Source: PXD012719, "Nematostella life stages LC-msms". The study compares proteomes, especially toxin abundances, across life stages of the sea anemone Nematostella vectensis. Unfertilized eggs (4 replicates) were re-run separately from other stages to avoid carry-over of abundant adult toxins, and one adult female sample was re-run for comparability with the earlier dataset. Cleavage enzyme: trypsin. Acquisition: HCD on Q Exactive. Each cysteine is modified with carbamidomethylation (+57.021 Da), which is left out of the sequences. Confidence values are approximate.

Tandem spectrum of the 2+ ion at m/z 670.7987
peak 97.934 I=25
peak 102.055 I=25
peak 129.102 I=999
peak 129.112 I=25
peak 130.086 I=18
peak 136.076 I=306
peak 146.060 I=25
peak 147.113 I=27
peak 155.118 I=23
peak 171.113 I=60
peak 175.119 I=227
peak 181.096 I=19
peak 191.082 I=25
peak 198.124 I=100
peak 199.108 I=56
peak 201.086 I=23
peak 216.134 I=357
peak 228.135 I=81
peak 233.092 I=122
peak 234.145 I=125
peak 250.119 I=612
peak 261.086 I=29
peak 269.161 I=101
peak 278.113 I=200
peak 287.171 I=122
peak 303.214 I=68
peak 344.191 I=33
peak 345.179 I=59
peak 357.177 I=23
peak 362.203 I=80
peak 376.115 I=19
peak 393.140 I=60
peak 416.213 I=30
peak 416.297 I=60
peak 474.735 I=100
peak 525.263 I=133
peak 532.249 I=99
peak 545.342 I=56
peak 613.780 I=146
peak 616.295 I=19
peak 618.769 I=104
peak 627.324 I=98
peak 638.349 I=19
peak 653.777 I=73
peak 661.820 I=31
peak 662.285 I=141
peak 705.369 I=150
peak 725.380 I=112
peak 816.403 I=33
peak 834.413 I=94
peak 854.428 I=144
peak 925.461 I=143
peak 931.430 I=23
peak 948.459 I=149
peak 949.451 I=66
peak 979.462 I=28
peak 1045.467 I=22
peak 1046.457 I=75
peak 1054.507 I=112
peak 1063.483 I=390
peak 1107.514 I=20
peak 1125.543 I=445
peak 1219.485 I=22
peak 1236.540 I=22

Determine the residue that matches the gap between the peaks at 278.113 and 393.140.
The separation is 115.027, consistent with aspartate (D) at residue mass 115.027.

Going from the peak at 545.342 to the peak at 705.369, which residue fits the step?
The gap amounts to 160.027; the matching residue is cysteine (C) with carbamidomethylation at residue mass 160.031.

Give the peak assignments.
* 175.119 = y1 +R
* 303.214 = y2 +K
* 416.297 = y3 +L
* 545.342 = y4 +E
* 705.369 = y5 +C
* 834.413 = y6 +E
* 948.459 = y7 +N
* 474.735 = y7++
* 1063.483 = y8 +D
* 532.249 = y8++
* 613.780 = y9++ +Y
* 278.113 = b2 +NY
* 393.140 = b3 +D
* 816.403 = y6-H2O
* 931.430 = y7-NH3
* 1045.467 = y8-H2O
* 1046.457 = y8-NH3
* 261.086 = b2-NH3
* 376.115 = b3-NH3
* 250.119 = a2
* 662.285 = prec-NH3++
* 102.055 = Imm-E
* 129.112 = Imm-R
* 136.076 = Imm-Y

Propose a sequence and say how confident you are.
- NYDNECELKR | firm
Likely co-fragmented peptide: SKAEAESLYQSK [z=2] - y1 147.113, b2 216.134, y2 234.145, b3 287.171, y3 362.203, b4 416.213, y4 525.263, b6 616.295, y5 638.349, y6 725.380, y7 854.428, y8 925.461, y9 1054.507, y10 1125.543